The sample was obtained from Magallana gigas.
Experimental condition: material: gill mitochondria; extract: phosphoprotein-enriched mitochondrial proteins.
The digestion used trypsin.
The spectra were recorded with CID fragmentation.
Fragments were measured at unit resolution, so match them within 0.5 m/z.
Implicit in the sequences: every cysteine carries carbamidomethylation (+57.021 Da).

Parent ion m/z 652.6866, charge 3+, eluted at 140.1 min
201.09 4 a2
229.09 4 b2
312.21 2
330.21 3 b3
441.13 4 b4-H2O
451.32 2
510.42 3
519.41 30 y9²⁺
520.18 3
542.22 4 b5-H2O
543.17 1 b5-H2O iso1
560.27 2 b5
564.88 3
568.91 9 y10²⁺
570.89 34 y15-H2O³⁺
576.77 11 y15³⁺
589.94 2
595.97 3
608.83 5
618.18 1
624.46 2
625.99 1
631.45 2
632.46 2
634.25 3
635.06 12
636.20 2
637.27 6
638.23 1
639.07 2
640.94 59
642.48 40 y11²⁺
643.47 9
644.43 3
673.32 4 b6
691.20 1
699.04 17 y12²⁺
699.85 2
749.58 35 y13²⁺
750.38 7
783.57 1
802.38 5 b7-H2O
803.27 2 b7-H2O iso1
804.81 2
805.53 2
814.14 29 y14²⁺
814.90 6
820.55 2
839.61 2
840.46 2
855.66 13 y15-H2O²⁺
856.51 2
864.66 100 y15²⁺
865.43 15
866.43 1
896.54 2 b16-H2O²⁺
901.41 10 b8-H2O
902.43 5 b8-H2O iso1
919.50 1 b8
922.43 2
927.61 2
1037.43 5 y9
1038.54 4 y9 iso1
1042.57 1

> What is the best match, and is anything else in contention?
DLTETLFVPTSNQHLLK
P(correct): 0.99

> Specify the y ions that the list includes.
y9, y10, y11, y12, y13, y14 and y15.